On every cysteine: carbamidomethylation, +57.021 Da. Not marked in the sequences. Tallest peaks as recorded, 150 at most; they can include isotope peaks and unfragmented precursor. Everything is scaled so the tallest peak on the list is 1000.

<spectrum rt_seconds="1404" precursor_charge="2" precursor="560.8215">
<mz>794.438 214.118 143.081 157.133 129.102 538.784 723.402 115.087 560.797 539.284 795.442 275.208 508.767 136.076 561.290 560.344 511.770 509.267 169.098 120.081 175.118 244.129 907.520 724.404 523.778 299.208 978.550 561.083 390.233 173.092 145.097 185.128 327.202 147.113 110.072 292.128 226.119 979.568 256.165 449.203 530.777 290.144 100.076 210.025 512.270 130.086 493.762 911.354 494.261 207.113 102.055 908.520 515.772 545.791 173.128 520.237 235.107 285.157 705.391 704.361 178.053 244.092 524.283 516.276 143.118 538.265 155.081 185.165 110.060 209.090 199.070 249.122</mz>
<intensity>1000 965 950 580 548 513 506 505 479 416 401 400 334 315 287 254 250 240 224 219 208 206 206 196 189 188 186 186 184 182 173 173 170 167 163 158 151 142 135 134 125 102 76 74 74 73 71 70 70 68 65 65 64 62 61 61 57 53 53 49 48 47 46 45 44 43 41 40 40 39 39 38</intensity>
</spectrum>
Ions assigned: {"147.11": "y(1) +K", "275.21": "y(2) +K", "390.23": "y(3) +D", "723.40": "y(6) +YGL", "794.44": "y(7) +A", "907.52": "y(8) +I", "143.08": "b(2) +AA", "214.12": "b(3) +A", "327.20": "b(4) +I", "129.10": "y(1)-H2O", "130.09": "y(1)-NH3", "705.39": "y(6)-H2O", "115.09": "a(2)", "299.21": "a(4)", "157.13": "internal AI-CO", "185.13": "internal AI", "207.11": "internal AY-CO", "235.11": "internal AY", "244.13": "internal DK", "256.17": "internal AAI", "292.13": "internal AYG", "449.20": "internal YGLD", "136.08": "imm. Y", "724.40": "y(6)+i", "795.44": "y(7)+i", "908.52": "y(8)+i"}
Interpretation: AAAIAYGLDKK (confidence 99%)
Theoretical neutral mass: 1119.6288 Da
Precursor error: -0.3 ppm
Intensity explained: 57%
Bond coverage: 7 of 10
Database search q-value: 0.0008
Precursor neutral mass: 1119.628 Da

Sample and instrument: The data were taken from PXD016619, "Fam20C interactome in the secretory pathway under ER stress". The sample was prepared from Homo sapiens. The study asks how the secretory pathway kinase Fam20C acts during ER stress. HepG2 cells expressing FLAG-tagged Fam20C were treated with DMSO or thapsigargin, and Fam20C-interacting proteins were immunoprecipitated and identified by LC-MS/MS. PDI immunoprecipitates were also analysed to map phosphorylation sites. Recorded for this sample: strain: HepG2; material: cells; genotype: FLAG-tagged Fam20C overexpression; extract: anti-FLAG immunoprecipitation, in-gel digest. For digestion, trypsin was used. For these measurements the instrument was Q Exactive and fragmentation was done by HCD.